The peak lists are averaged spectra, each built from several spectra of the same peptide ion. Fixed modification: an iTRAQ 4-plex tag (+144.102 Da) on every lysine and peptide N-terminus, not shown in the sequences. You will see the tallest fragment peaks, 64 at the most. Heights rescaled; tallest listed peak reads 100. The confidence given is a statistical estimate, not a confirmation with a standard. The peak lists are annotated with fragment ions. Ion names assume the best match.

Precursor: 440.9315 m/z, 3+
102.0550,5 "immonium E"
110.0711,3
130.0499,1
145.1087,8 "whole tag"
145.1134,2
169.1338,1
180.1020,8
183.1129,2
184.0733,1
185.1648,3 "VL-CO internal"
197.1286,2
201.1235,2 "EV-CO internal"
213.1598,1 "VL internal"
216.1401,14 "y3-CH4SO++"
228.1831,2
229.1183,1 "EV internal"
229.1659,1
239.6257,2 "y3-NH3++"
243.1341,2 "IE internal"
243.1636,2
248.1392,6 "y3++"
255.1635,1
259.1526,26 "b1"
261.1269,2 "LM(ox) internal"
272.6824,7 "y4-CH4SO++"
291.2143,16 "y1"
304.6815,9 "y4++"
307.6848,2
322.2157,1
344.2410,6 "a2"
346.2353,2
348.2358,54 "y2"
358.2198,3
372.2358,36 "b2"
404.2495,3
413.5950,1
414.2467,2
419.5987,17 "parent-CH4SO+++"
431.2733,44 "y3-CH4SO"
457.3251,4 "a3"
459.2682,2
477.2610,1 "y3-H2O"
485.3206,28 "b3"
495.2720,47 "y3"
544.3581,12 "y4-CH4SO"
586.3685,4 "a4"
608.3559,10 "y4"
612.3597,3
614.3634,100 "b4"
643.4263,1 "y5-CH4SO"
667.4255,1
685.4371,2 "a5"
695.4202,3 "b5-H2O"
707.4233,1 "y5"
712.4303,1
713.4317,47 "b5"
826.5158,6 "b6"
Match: NIIEVLM(ox)GK, probability 0.99
Monoisotopic mass: 1319.7726 Da | Matched intensity: 91% | Backbone bonds with an ion: 8 of 8 | Order not fixed by the main ion series: none

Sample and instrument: Material from Plasmodium falciparum was analysed. For these spectra the fragmentation method was HCD.